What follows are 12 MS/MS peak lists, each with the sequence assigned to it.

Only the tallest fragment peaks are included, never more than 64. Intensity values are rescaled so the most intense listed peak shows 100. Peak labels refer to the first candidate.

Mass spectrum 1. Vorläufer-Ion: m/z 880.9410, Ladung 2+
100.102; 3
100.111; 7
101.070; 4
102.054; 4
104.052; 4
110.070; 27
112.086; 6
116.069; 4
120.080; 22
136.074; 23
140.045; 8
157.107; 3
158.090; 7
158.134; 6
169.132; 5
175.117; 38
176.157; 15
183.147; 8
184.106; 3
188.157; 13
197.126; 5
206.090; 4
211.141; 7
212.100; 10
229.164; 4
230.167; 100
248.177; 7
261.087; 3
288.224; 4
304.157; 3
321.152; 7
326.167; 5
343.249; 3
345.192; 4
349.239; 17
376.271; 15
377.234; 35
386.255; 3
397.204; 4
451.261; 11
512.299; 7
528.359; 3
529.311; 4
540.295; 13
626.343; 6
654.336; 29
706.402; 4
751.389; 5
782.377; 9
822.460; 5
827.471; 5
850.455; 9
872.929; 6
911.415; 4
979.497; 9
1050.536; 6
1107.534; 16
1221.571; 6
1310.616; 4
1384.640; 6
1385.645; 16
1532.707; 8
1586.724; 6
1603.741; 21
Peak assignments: y1 at 175.117; y3 at 451.261; y6 at 782.377; y7 at 911.415; y9 at 1107.534; y10 at 1221.571; y11 at 1384.640; b1 at 377.234; b2 at 540.295; b3 at 654.336; b4 at 751.389; b5 at 850.455; b6 at 979.497; b7 at 1050.536; b9 at 1310.616; y1-18 at 157.107; y1-17 at 158.090; y2-17 at 321.152; a1 at 349.239; a2 at 512.299; a3 at 626.343; a5 at 822.460; int PV-28 at 169.132; int NP-28 at 184.106; int PV at 197.126; int NP at 212.100; int ME at 261.087; int PVE at 326.167; int PVEA at 397.204; imm. E at 102.054; imm. M at 104.052; imm. R-17 at 112.086; imm. F at 120.080; imm. Y at 136.074; tag ion at 230.167
Top candidate: (tmt)-FYNPVEAMELYR
Est. probability: 99%
Alternative assignments: nothing close
Mass error: -7.5 ppm | Neutral mass: 1759.867 Da

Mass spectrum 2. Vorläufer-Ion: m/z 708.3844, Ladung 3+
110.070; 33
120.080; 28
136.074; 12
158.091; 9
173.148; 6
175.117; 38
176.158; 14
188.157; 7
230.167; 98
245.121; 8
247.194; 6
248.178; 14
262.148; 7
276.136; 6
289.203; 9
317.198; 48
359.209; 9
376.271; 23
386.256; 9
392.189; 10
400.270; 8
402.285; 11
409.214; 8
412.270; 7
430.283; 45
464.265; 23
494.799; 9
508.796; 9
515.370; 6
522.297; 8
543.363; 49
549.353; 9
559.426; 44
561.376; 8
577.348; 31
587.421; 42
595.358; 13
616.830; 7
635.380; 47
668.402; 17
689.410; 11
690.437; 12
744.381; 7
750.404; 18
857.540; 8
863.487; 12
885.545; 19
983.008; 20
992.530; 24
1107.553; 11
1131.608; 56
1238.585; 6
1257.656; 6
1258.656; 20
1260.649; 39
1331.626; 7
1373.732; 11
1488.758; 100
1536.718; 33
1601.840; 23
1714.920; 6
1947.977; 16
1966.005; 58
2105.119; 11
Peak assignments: y1 at 175.117; y2 at 262.148; y3 at 409.214; y4 at 522.297; y5 at 635.380; y6 at 750.404; y7 at 863.487; y8 at 992.530; y9 at 1107.553; y10 at 1238.585; y13 at 1536.718; b1 at 587.421; b3^2 at 386.256; b4 at 885.545; b5^2 at 508.796; b6 at 1131.608; b7 at 1260.649; b8 at 1373.732; b9 at 1488.758; b10 at 1601.840; b11 at 1714.920; y1-17 at 158.091; y2-17 at 245.121; y3-17 at 392.189; a1 at 559.426; imm. F at 120.080; tag ion at 230.167
Top candidate: (tmt)-K(tmt)PSNMDEIDLIFSR
Est. probability: 99%
Alternative assignments: nothing close
Mass error: -8.7 ppm | Source protein: Nucleolar protein 9 (NEMVEDRAFT_v1g247296, A7STD3) | Neutral mass: 2122.131 Da

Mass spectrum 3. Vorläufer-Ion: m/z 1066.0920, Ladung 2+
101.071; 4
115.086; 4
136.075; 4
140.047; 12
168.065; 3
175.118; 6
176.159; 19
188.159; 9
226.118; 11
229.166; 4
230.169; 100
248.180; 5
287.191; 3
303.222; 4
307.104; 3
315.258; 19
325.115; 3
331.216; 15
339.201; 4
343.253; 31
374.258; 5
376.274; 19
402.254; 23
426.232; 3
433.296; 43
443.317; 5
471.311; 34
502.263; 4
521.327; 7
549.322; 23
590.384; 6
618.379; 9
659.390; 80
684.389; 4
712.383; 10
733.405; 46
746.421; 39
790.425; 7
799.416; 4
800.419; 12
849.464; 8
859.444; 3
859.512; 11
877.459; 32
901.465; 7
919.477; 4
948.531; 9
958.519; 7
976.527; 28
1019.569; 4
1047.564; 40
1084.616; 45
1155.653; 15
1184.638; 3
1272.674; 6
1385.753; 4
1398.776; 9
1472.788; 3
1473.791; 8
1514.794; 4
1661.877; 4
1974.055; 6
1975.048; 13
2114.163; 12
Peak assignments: y1 at 376.274; y2 at 433.296; y4 at 659.390; y5 at 746.421; y6 at 859.512; y8 at 1084.616; y9 at 1155.653; y12 at 1398.776; b1 at 343.253; b2 at 471.311; b3 at 618.379; b4 at 733.405; b5 at 790.425; b6 at 877.459; b7 at 976.527; b8 at 1047.564; b10 at 1272.674; b11 at 1385.753; b12 at 1472.788; b6-18 at 859.444; b7-18 at 958.519; a1 at 315.258; a2 at 443.317; a3 at 590.384; a6 at 849.464; a7 at 948.531; a8 at 1019.569; int PQ at 226.118; int PQL at 339.201; int PQLS at 426.232; imm. Q at 101.071; tag ion at 230.169
Top candidate: (tmt)-LQFDGSVAPQLSPEGK(tmt)
Est. probability: 99%
Alternative assignments: nothing close
Mass error: -1.5 ppm | Source protein: PB1 domain-containing protein (NEMVEDRAFT_v1g243127, A7S631) | Neutral mass: 2130.169 Da

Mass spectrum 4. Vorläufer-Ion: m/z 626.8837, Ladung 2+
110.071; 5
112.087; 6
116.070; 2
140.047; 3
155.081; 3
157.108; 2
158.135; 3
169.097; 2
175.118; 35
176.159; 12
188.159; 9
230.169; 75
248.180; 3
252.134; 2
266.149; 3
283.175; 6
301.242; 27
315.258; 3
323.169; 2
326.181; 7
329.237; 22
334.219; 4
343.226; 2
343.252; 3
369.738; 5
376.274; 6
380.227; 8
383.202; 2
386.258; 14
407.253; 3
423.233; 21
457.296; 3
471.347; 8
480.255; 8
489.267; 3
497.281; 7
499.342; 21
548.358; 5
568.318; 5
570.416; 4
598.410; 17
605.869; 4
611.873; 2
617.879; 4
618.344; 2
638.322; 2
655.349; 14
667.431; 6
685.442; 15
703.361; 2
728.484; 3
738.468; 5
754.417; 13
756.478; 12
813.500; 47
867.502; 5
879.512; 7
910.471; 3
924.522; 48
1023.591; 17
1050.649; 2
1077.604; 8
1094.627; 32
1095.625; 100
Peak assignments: y1 at 175.118; y5 at 497.281; y6 at 568.318; y7 at 655.349; y8 at 754.417; y9 at 867.502; y10 at 924.522; b1 at 329.237; b2 at 386.258; b3 at 499.342; b4 at 598.410; b5 at 685.442; b6 at 756.478; b7 at 813.500; y1-18 at 157.108; y3-17 at 326.181; y4-17 at 423.233; y5-17 at 480.255; y7-17 at 638.322; b5-18 at 667.431; b6-18 at 738.468; a1 at 301.242; a3 at 471.347; a4 at 570.416; a6 at 728.484; p-18^2 at 617.879; int GP at 155.081; int PA at 169.097; int GPP at 252.134; int PPA at 266.149; int AGPP at 323.169; imm. R-17 at 112.087; tag ion at 230.169
Top candidate: (tmt)-VGLVSAGPPAR
Est. probability: 99%
Alternative assignments: nothing close
Mass error: +2.1 ppm | Source protein: Aminomethyltransferase (NEMVEDRAFT_v1g137645, A7SY95) | Neutral mass: 1251.753 Da

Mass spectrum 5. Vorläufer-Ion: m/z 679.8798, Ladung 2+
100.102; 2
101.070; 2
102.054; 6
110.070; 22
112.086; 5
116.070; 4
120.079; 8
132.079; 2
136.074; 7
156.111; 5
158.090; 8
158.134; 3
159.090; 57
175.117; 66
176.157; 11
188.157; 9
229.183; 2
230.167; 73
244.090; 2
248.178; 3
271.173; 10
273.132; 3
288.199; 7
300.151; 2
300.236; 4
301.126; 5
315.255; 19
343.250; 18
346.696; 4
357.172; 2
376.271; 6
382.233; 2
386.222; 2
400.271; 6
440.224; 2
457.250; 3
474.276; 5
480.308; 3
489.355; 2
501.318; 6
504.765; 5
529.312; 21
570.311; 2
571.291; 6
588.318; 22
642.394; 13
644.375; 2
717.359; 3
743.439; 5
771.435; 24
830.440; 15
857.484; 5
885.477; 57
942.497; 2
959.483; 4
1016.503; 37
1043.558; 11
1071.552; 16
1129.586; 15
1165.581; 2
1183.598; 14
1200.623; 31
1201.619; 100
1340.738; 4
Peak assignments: y1 at 175.117; y2 at 288.199; y3 at 474.276; y4 at 588.318; y5 at 717.359; y6 at 830.440; y7 at 959.483; y8 at 1016.503; b1 at 343.250; b2 at 400.271; b3 at 529.312; b4 at 642.394; b5 at 771.435; b6 at 885.477; b7 at 1071.552; y1-17 at 158.090; y2-17 at 271.173; y3-17 at 457.250; y4-18 at 570.311; y4-17 at 571.291; a1 at 315.255; a3 at 501.318; a5 at 743.439; a6 at 857.484; a7 at 1043.558; int EN at 244.090; int NW-28 at 273.132; int GEL at 300.151; int NW at 301.126; int LEN at 357.172; imm. E at 102.054; imm. R-17 at 112.086; imm. W at 159.090; tag ion at 230.167
Top candidate: (tmt)-IGELENWIR
Est. probability: 99%
Alternative assignments: nothing close
Mass error: -7.8 ppm | Source protein: BTB domain-containing protein (NEMVEDRAFT_v1g244343, A7SCQ0) | Neutral mass: 1357.745 Da

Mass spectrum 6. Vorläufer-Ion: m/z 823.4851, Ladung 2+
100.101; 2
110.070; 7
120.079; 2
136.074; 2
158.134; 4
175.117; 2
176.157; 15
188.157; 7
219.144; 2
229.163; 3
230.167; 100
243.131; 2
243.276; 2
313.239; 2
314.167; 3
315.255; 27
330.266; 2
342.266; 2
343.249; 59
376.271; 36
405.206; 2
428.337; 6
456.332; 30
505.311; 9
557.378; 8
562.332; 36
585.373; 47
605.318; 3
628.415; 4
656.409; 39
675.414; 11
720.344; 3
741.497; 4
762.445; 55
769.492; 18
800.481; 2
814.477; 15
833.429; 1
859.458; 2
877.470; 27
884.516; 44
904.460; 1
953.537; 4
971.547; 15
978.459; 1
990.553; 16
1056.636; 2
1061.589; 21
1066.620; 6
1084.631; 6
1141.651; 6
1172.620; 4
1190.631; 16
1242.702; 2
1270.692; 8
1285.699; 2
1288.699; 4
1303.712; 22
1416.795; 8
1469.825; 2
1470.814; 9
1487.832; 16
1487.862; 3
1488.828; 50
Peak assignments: y1 at 376.271; y2 at 505.311; y3 at 562.332; y4 at 675.414; y5 at 762.445; y6 at 877.470; y7 at 990.553; y8 at 1061.589; y9 at 1190.631; y10 at 1303.712; b1 at 343.249; b2 at 456.332; b3 at 585.373; b4 at 656.409; b5 at 769.492; b6 at 884.516; b7 at 971.547; b8 at 1084.631; b9 at 1141.651; b10 at 1270.692; y6-18 at 859.458; y9-18 at 1172.620; y10-18 at 1285.699; b7-18 at 953.537; b8-18 at 1066.620; a1 at 315.255; a2 at 428.337; a3 at 557.378; a4 at 628.415; a5 at 741.497; a8 at 1056.636; a10 at 1242.702; p-18^2 at 814.477; int LE at 243.131; int LEA at 314.167; tag ion at 230.167
Top candidate: (tmt)-LLEAIDSLGEK(tmt)
Est. probability: 99%
Alternative assignments: nothing close
Mass error: -8.9 ppm | Source protein: Uncharacterized protein (NEMVEDRAFT_v1g243644, A7S8V4) | Neutral mass: 1644.956 Da

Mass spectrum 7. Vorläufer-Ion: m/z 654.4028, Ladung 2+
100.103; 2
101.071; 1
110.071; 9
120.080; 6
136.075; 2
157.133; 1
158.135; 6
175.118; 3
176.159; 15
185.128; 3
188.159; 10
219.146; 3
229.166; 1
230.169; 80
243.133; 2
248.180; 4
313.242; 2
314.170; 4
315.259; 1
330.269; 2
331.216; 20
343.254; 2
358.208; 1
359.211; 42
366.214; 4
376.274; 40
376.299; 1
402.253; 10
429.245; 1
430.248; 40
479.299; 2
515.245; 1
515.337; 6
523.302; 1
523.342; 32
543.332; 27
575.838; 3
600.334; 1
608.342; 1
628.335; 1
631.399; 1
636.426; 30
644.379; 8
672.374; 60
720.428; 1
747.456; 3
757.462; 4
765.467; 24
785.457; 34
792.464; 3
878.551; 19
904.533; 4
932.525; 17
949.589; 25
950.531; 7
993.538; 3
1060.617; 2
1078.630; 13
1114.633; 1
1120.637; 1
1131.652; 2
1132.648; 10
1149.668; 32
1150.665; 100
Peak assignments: y1 at 376.274; y2 at 523.342; y3 at 636.426; y4 at 765.467; y5 at 878.551; y6 at 949.589; b1 at 359.211; b2 at 430.248; b3 at 543.332; b4 at 672.374; b5 at 785.457; b6 at 932.525; y4-18 at 747.456; a1 at 331.216; a2 at 402.253; a3 at 515.337; a4 at 644.379; a5 at 757.462; a6 at 904.533; int AL-28 at 157.133; int AL at 185.128; int LE at 243.133; int ALE at 314.170; imm. F at 120.080; tag ion at 230.169
Top candidate: (tmt)-EALELFK(tmt)
Est. probability: 99%
Alternative assignments: nothing close
Mass error: +0.6 ppm | Neutral mass: 1306.791 Da

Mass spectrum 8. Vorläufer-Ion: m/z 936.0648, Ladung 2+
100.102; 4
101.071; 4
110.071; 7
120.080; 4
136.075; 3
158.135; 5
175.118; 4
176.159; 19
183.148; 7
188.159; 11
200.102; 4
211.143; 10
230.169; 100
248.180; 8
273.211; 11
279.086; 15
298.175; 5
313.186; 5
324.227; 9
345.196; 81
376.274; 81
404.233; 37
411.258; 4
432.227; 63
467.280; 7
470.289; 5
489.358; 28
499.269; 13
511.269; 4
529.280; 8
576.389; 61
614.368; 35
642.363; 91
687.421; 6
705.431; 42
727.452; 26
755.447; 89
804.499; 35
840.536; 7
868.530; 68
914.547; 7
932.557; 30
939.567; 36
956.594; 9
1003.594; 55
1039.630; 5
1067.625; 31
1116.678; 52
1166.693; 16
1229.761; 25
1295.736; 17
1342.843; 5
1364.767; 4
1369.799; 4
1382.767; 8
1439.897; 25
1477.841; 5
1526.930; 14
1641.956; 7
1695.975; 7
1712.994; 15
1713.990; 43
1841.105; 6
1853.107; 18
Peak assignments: y1 at 376.274; y2 at 489.358; y3 at 576.389; y4 at 705.431; y5 at 804.499; y6 at 932.557; y7 at 1003.594; y8 at 1116.678; y9 at 1229.761; y10 at 1342.843; y11 at 1439.897; y12 at 1526.930; b1 at 345.196; b2 at 432.227; b3 at 529.280; b4 at 642.363; b5 at 755.447; b6 at 868.530; b7 at 939.567; b8 at 1067.625; b9 at 1166.693; b10 at 1295.736; b11 at 1382.767; y4-18 at 687.421; y6-18 at 914.547; b3-18 at 511.269; b11-18 at 1364.767; b12-18 at 1477.841; a2 at 404.233; a4 at 614.368; a5 at 727.452; a6 at 840.536; a8 at 1039.630; int PI-28 at 183.148; int AQ at 200.102; int PI at 211.143; int SPI at 298.175; int LAQ at 313.186; int PII at 324.227; int SPII at 411.258; imm. Q at 101.071; tag ion at 230.169
Top candidate: (tmt)-DSPIILAQVESLK(tmt)
Est. probability: 99%
Alternative assignments: nothing close
Mass error: -1.6 ppm | Source protein: Dynactin subunit 1 (NEMVEDRAFT_v1g81224, A7RGS4) | Neutral mass: 1870.115 Da

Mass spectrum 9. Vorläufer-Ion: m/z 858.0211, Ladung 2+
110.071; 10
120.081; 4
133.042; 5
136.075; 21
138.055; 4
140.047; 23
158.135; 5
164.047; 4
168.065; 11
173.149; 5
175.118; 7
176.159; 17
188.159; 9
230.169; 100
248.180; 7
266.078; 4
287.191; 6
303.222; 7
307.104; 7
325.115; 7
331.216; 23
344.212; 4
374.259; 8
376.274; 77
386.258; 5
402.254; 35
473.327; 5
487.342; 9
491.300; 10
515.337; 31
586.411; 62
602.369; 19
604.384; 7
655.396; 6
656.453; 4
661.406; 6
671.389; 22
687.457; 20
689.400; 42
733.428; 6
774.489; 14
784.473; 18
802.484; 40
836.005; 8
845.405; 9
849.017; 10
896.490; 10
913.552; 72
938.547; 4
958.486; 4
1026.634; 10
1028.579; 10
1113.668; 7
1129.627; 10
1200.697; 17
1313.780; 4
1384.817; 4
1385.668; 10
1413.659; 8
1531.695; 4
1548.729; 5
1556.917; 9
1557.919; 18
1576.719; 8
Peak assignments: y1 at 376.274; y3 at 586.411; y4 at 687.457; y6 at 913.552; y7 at 1026.634; y8 at 1113.668; y9 at 1200.697; y10 at 1313.780; y11 at 1384.817; b1 at 331.216; b2 at 402.254; b3 at 515.337; b4 at 602.369; b5 at 689.400; b6 at 802.484; b8 at 1028.579; b9 at 1129.627; b5-18 at 671.389; b6-18 at 784.473; a1 at 303.222; a2 at 374.259; a3 at 487.342; a5 at 661.406; a6 at 774.489; p-18^2 at 849.017; tag ion at 230.169
Top candidate: (tmt)-TAISSLPETPLK(tmt)
Est. probability: 99%
Alternative assignments: nothing close
Mass error: -0.3 ppm | Source protein: Uncharacterized protein (NEMVEDRAFT_v1g202687, A7RVC3) | Neutral mass: 1714.028 Da

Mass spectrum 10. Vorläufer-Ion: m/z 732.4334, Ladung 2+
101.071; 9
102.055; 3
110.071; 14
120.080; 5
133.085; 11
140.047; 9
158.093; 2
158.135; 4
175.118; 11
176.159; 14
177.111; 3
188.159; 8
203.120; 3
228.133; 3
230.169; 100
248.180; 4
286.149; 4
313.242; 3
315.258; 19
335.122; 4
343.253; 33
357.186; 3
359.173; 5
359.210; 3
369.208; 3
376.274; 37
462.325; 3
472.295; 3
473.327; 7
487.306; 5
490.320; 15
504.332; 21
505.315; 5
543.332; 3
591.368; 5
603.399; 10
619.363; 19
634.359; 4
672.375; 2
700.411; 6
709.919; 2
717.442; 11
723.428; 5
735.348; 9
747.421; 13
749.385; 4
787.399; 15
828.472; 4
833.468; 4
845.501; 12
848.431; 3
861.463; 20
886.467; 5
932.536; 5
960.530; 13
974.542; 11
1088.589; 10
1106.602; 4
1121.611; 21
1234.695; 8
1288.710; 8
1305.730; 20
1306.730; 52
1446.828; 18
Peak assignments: y1 at 376.274; y2 at 504.332; y3 at 603.399; y4 at 717.442; y5 at 845.501; y6 at 974.542; y7 at 1121.611; b1 at 343.253; b2 at 490.320; b3 at 619.363; b4 at 747.421; b5 at 861.463; b6 at 960.530; b7 at 1088.589; y2-17 at 487.306; y4-17 at 700.411; y5-17 at 828.472; a1 at 315.258; a2 at 462.325; a3 at 591.368; a5 at 833.468; a6 at 932.536; p-18^2 at 723.428; int VQ at 228.133; imm. Q at 101.071; imm. E at 102.055; imm. F at 120.080; tag ion at 230.169
Top candidate: (tmt)-LFEQNVQK(tmt)
Est. probability: 99%
Alternative assignments: nothing close
Mass error: -1.9 ppm | Source protein: E2 NEDD8-conjugating enzyme (NEMVEDRAFT_v1g171977, A7SLW2) | Neutral mass: 1462.852 Da

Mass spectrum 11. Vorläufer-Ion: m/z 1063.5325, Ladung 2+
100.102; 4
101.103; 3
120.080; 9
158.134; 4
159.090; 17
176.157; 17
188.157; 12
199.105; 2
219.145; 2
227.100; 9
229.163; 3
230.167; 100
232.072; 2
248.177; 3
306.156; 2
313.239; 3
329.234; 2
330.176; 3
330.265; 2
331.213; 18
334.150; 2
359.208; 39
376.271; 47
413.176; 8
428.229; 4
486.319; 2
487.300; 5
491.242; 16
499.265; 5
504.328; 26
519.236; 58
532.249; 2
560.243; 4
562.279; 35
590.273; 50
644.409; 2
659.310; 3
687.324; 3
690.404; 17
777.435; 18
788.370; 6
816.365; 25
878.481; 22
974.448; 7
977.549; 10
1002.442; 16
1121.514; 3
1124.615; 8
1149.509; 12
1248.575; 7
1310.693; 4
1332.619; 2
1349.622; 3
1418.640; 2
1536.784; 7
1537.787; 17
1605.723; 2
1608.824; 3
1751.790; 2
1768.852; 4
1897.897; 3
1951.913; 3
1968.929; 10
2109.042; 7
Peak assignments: y1 at 376.271; y2 at 504.328; y3 at 690.404; y4 at 777.435; y5 at 878.481; y6 at 977.549; y7 at 1124.615; y8 at 1310.693; y10 at 1536.784; b1 at 359.208; b2 at 519.236; b3 at 590.273; b4 at 687.324; b5 at 816.365; b6 at 1002.442; b7 at 1149.509; b8 at 1248.575; b9 at 1349.622; y2-18 at 486.319; y2-17 at 487.300; b10-18 at 1418.640; a1 at 331.213; a2 at 491.242; a3 at 562.279; a5 at 788.370; a6 at 974.448; a7 at 1121.514; int PE-28 at 199.105; int PE at 227.100; int C(cam)A at 232.072; int WF-28 at 306.156; int WF at 334.150; int PEW at 413.176; int PEWF at 560.243; int PEWFV at 659.310; imm. F at 120.080; imm. W at 159.090; tag ion at 230.167
Top candidate: (tmt)-EC(cam)APEWFVTSWQK(tmt)
Est. probability: 99%
Alternative assignments: nothing close
Mass error: -9.6 ppm | Neutral mass: 2125.050 Da

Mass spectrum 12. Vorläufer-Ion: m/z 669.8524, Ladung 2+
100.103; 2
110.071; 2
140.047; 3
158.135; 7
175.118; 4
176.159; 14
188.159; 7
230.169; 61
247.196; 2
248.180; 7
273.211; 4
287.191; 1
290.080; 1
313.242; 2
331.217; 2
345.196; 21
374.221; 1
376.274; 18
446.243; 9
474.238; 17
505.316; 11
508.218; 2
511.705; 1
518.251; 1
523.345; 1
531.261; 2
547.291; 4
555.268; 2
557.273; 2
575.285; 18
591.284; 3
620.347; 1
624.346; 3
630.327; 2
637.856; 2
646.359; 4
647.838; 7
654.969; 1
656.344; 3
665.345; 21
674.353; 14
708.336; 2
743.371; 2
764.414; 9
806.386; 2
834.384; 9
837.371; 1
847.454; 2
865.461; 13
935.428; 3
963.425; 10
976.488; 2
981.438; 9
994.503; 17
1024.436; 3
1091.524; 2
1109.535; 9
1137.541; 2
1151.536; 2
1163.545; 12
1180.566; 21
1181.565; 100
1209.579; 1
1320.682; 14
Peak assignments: y1 at 376.274; y2 at 505.316; y3 at 665.345; y4 at 764.414; y5 at 865.461; y6 at 994.503; b1 at 345.196; b2 at 474.238; b3 at 575.285; b4 at 674.353; b5 at 834.384; b6 at 963.425; y5-18 at 847.454; y6-18 at 976.488; b3-18 at 557.273; b4-18 at 656.344; a2 at 446.243; a3 at 547.291; a4 at 646.359; a5 at 806.386; a6 at 935.428; tag ion at 230.169
Top candidate: (tmt)-DETVC(cam)EK(tmt)
Est. probability: 99%
Alternative assignments: nothing close
Mass error: -0.0 ppm | Source protein: Signal transducer and activator of transcription (NEMVEDRAFT_v1g241935, A7S084) | Neutral mass: 1337.690 Da

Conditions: The material is from Nematostella vectensis. Cleavage enzyme: trypsin. Instrument of acquisition: Q Exactive.